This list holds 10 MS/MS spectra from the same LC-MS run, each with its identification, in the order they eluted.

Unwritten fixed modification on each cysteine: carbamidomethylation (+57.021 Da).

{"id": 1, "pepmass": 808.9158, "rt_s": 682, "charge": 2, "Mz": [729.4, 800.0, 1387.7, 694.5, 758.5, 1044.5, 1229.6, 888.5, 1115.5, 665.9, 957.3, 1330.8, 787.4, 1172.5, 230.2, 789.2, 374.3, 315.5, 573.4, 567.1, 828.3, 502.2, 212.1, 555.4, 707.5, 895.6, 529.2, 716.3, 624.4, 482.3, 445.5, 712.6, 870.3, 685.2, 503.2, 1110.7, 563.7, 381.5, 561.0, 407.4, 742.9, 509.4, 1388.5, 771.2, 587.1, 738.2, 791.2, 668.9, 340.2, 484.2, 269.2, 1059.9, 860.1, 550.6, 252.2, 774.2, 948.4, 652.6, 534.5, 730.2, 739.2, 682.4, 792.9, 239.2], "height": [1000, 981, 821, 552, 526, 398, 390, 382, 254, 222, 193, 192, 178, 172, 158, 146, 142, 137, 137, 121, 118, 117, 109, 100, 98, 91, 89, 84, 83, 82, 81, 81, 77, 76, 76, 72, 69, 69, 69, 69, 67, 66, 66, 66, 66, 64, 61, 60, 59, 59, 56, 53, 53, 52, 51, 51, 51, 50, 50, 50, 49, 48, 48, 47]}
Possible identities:
1. TKGTGGASEVPEEKAR | secure
Monoisotopic mass: 1615.8166 Da
Share of listed intensity explained: 74%
Protein's organism: Caenorhabditis elegans
Annotation:
212.1 b2-18
230.2 b2
269.2 b3-18
374.3 y3
484.2 b6-18
502.2 b6
555.4 b7-18
573.4 b7
587.1 y11(2+)
665.9 y13(2+)
694.5 y14(2+)
729.4 y6
730.2 y6+i
758.5 y15(2+)
789.2 b9
800.0 prec-18(2+)
828.3 y7
870.3 b10-18
888.5 b10
957.3 y8
1044.5 y9
1115.5 y10
1172.5 y11
1229.6 y12
1330.8 y13
1387.7 y14
1388.5 y14+i

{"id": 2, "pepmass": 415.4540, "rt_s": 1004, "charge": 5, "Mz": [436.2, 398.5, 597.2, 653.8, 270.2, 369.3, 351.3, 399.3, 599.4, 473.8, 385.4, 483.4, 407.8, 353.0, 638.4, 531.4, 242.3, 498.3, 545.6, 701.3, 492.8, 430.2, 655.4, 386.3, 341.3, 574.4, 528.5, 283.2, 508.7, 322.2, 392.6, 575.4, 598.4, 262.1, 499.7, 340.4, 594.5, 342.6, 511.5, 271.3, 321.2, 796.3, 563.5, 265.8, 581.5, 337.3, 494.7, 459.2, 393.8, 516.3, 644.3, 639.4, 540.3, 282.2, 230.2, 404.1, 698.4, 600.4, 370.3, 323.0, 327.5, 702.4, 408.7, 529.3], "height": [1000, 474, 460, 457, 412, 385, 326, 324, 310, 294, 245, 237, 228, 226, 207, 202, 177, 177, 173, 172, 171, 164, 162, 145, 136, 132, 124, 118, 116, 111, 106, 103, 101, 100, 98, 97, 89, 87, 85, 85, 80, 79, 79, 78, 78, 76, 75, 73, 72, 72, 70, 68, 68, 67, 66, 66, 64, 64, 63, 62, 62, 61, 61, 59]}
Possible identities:
1. RLVNDGLIIRKPVTVHSR | secure
Monoisotopic mass: 2072.2331 Da
Share of listed intensity explained: 56%
Protein's organism: Caenorhabditis elegans
Annotation:
242.3 b4(2+) or a2
262.1 y2
270.2 b2
341.3 a3
351.3 b3-18
369.3 b3
370.3 b3+i
398.5 y10(3+) or y7(2+)
399.3 y3
436.2 y11(3+)
483.4 b4
498.3 y4
531.4 y9-18(2+) or y14(3+)
540.3 y9(2+)
597.2 y10(2+)
599.4 y5
600.4 y5+i
638.4 b6-17
639.4 b6-17+i
653.8 y11(2+)
655.4 b6
698.4 y6

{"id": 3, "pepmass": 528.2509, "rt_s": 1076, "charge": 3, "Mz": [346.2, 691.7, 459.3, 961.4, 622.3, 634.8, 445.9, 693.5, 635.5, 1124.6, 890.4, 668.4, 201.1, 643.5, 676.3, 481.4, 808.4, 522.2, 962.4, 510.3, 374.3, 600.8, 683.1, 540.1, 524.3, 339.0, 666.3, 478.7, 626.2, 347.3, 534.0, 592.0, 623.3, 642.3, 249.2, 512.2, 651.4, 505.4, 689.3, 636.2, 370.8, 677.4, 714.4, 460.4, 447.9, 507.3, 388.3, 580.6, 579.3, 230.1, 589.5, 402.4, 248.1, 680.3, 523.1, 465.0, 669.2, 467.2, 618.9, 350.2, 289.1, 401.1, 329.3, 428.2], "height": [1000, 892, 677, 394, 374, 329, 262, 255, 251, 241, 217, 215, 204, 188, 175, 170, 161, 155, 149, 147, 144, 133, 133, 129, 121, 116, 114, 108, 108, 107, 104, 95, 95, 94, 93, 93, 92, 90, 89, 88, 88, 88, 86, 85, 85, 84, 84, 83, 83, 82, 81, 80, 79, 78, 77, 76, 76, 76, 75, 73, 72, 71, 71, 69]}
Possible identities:
1. SCSRANVDAYLGGGR | secure
Monoisotopic mass: 1581.7318 Da
Share of listed intensity explained: 45%
Protein's organism: Caenorhabditis elegans
Annotation:
230.1 b2-18 or y5(2+)
248.1 b2
289.1 y3
329.3 y4-17
339.0 b6(2+) or y7-17(2+)
346.2 y4
388.3 b7(2+)
459.3 y5
460.4 y5+i
481.4 b9(2+)
622.3 y6
623.3 y6+i
668.4 y13(2+)
676.3 b6 or b13(2+)
693.5 y7
808.4 y8
890.4 b8
961.4 b9
962.4 b9+i
1124.6 b10

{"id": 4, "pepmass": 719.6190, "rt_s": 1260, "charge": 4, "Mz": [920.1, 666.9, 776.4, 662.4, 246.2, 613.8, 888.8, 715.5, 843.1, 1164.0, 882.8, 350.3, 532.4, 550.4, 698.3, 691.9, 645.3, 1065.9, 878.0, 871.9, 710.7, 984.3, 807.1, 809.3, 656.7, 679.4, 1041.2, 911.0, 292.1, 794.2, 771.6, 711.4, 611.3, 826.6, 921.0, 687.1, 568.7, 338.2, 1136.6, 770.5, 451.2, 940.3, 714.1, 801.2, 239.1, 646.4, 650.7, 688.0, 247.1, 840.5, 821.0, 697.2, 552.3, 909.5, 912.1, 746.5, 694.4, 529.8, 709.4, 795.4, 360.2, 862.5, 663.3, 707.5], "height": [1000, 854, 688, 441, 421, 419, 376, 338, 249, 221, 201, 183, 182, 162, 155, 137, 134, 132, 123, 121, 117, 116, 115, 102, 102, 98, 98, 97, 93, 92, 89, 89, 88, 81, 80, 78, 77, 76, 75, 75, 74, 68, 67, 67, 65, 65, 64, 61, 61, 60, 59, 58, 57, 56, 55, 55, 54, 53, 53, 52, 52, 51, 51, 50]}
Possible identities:
1. IVHTVPVYKPTVHDWYNKSYSDAR | secure
Monoisotopic mass: 2874.4453 Da
Share of listed intensity explained: 61%
Protein's organism: Caenorhabditis elegans
Annotation:
246.2 y2
350.3 b3
451.2 b4
532.4 b5-18
550.4 b5
552.3 y9(2+)
611.3 y5
613.8 y15(3+)
645.3 y10(2+)
656.7 y16(3+)
698.3 y6
710.7 y17(3+)
715.5 prec-18(4+)
746.5 b7
771.6 y12(2+)
776.4 y19(3+)
794.2 b14(2+)
809.3 y20(3+) or y7-17
821.0 y13(2+)
826.6 y7
843.1 y21(3+)
862.5 y14-18(2+)
888.8 y22(3+)
909.5 b8
911.0 y15-18(2+)
920.1 y15(2+)
940.3 y8
984.3 y16(2+)
1065.9 y17(2+)
1164.0 y19(2+)

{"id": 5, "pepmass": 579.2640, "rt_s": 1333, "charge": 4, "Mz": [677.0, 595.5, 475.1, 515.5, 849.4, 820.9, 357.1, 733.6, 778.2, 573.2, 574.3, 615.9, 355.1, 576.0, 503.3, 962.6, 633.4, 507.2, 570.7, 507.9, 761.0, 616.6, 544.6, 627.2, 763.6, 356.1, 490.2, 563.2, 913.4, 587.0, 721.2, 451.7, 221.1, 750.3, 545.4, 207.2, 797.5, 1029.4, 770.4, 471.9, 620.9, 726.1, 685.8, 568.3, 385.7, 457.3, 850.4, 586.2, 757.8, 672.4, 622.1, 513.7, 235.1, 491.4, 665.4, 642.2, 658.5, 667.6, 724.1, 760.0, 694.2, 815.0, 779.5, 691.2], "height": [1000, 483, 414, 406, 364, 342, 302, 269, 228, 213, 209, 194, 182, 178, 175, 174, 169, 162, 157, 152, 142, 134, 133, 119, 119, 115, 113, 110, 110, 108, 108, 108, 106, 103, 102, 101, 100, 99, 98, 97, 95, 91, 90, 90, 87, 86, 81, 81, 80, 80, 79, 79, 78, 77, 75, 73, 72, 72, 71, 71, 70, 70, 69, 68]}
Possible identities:
1. KAGEMGFGAIYCSGDHGGSGLSR | secure
Monoisotopic mass: 2313.0266 Da
Share of listed intensity explained: 42%
Protein's organism: Caenorhabditis elegans
Annotation:
385.7 y8(2+)
451.7 y13(3+)
471.9 y10(2+)
515.5 y11(2+)
563.2 b11(2+)
595.5 y12(2+)
633.4 y7
677.0 y13(2+)
721.2 b7
733.6 y14(2+)
750.3 a8
760.0 y15-18(2+)
770.4 y8
778.2 b8
797.5 y16(2+)
849.4 b9
850.4 b9+i
962.6 b10
1029.4 y11 or y20(2+)

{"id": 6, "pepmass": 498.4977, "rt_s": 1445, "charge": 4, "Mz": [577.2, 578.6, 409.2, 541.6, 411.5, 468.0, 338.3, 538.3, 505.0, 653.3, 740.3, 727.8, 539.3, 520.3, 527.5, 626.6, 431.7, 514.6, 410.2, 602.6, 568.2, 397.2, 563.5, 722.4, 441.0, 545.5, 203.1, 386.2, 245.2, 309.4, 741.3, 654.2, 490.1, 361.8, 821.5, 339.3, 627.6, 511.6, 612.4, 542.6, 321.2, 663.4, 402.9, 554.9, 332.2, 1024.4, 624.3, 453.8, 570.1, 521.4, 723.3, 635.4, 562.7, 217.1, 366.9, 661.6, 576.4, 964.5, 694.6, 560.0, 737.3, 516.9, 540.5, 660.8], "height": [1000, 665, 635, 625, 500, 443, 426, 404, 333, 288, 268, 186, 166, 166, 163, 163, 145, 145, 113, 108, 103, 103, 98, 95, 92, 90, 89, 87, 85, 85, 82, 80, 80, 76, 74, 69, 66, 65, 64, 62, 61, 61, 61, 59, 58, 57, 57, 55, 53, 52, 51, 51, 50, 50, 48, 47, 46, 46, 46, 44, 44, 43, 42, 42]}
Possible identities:
1. KTEMPPHLFAVSDEAYR | secure
Monoisotopic mass: 1989.9618 Da
Share of listed intensity explained: 59%
Protein's organism: Caenorhabditis elegans
Annotation:
321.2 y2-17
338.3 y2
409.2 y3
410.2 y3+i
411.5 b7(2+)
468.0 b8(2+)
490.1 b4
520.3 y9-18(2+) or y4-18
538.3 y4
539.3 y4+i
541.6 b9(2+)
577.2 b10(2+)
626.6 b11(2+)
653.3 y5
654.2 y5+i
722.4 y6-18
727.8 b13(2+)
740.3 y6
741.3 y6+i

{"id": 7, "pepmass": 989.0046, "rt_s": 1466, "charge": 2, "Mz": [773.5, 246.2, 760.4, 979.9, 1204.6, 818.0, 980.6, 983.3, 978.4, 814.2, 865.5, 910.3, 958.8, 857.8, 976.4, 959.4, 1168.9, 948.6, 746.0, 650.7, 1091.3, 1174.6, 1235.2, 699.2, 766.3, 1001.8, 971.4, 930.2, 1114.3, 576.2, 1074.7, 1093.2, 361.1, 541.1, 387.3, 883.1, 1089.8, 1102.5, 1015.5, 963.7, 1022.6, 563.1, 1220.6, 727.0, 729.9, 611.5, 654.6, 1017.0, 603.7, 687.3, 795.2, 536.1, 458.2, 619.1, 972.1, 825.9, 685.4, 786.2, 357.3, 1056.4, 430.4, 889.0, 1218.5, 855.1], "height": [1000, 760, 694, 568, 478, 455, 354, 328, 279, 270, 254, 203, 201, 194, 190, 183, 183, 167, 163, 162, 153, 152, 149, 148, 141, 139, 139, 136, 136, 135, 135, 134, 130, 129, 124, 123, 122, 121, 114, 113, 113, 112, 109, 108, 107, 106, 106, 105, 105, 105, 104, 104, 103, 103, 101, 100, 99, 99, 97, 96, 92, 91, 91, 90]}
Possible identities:
1. KVDDLYLELDGAQRDAR | probable
Monoisotopic mass: 1975.9963 Da
Share of listed intensity explained: 37%
Protein's organism: Caenorhabditis elegans
Annotation:
246.2 y2
361.1 y3
458.2 b4
760.4 y13(2+)
773.5 y7
818.0 y14(2+)
959.4 b8-17
976.4 b8
979.9 prec-18(2+)
1204.6 b10

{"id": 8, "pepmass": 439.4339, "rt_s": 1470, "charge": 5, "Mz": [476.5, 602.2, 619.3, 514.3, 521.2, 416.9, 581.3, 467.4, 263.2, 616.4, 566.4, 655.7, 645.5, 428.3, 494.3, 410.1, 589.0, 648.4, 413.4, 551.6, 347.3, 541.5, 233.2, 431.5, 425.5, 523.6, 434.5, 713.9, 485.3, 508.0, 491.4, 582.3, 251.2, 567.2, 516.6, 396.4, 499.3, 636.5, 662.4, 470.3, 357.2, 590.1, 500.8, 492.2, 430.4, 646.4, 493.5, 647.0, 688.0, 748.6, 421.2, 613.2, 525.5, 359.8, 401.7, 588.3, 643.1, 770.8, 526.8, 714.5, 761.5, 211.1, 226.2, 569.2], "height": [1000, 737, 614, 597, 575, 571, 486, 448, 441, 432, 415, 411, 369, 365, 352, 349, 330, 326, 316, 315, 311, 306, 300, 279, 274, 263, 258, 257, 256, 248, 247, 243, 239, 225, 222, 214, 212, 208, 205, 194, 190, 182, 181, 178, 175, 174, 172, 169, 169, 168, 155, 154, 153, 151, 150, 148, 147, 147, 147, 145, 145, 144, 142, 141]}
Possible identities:
1. LPGASDIIHIKDSAGHSFATR | secure
Monoisotopic mass: 2192.1338 Da
Share of listed intensity explained: 27%
Protein's organism: Caenorhabditis elegans
Annotation:
211.1 b2
347.3 y3
476.5 y13(3+)
494.3 y4
514.3 y14(3+)
581.3 y5
582.3 y5+i
589.0 y11(2+)
619.3 y17(3+)
645.5 y12(2+)
713.9 y13(2+)
770.8 y14(2+)

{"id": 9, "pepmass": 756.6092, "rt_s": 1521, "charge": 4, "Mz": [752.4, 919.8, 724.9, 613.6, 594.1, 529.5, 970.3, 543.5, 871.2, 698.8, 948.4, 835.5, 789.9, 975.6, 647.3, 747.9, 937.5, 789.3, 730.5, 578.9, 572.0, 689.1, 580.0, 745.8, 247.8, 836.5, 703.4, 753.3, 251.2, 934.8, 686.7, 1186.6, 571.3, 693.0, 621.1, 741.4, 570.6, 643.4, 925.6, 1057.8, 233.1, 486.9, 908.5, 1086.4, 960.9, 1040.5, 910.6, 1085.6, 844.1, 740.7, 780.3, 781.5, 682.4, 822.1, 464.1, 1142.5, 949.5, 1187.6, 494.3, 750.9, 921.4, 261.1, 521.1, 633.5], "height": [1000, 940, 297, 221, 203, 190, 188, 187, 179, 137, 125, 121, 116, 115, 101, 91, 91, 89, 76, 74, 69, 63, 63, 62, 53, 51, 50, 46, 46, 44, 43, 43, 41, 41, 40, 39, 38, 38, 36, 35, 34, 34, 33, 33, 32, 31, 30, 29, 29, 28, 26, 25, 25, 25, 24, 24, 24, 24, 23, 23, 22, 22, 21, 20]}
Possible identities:
1. VDSYVRDIHTPYEYEVPSTYDRYR | secure
Monoisotopic mass: 3022.4097 Da
Share of listed intensity explained: 66%
Protein's organism: Caenorhabditis elegans
Annotation:
494.3 y3
529.5 y8(2+)
543.5 b9(2+)
594.1 b10(2+)
613.6 y14(3+)
647.3 y15(3+)
703.4 b6-17
752.4 prec-18(4+)
789.3 y12(2+)
835.5 b7
836.5 b7+i
871.2 y13(2+)
919.8 y14(2+)
937.5 y22(3+)
948.4 b8
949.5 b8+i
970.3 y15(2+)
975.6 y23(3+) or b16-17(2+)
1040.5 y8-17
1085.6 b9
1186.6 b10
1187.6 b10+i

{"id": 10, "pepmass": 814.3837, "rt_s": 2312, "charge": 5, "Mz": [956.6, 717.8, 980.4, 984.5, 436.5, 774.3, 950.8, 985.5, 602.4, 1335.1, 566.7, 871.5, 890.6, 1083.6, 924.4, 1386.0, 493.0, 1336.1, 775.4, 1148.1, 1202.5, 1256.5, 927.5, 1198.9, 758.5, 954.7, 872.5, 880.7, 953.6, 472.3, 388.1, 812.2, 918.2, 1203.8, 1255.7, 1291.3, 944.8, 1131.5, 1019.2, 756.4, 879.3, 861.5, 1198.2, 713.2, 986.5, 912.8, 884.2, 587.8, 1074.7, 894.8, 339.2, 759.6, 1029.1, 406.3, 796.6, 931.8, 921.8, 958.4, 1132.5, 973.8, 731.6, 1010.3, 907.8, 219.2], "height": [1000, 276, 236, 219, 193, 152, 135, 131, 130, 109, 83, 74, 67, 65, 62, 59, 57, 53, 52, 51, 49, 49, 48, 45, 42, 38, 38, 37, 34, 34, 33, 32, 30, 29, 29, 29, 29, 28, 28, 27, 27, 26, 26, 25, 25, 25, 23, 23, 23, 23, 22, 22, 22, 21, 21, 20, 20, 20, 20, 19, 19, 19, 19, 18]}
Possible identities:
1. RPFEEDPLFAPTSADTEEEFEDWVEKNKEPVMQK | probable
Monoisotopic mass: 4066.8782 Da
Share of listed intensity explained: 33%
Protein's organism: Caenorhabditis elegans
Annotation:
406.3 y3
436.5 b7(2+)
566.7 b9(2+)
602.4 y5
756.4 b6-18
758.5 y12(2+)
774.3 b6
775.4 b6+i
871.5 b7
872.5 b7+i
984.5 b8
985.5 b8+i
1131.5 b9
1132.5 b9+i
1198.2 y19(2+)
1202.5 b10
1255.7 y20(2+)
1291.3 y21(2+)
1335.1 y22(2+)

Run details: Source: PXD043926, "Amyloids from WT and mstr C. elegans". Source organism: Caenorhabditis elegans. Recorded for this sample: strain: N2; genotype: wild type; material: whole worms; time: young adult; extract: amyloid enrichment (water-recovered, NaCl-precipitated insoluble fraction). The peptides result from digestion with trypsin. The fragmentation method was HCD, and the measurements were made on Orbitrap Fusion Lumos. Fragments were measured at unit resolution, so match them within 0.5 m/z.